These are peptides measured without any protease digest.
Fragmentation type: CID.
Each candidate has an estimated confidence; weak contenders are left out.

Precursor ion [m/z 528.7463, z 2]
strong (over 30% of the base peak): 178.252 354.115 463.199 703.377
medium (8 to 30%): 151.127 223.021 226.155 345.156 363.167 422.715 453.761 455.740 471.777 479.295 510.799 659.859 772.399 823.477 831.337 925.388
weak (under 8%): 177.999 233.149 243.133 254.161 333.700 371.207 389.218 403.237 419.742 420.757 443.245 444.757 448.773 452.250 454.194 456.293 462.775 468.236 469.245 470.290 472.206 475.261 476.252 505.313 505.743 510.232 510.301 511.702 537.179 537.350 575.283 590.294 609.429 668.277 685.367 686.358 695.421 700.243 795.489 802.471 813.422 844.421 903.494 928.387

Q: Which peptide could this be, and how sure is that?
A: SCYLNIGACL (confidence 99%)

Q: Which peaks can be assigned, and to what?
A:
mz,ion
345.156,y4-18
354.115,b3
363.167,y4
476.252,y5
590.294,y6
686.358,y7-17
703.377,y7
925.388,b9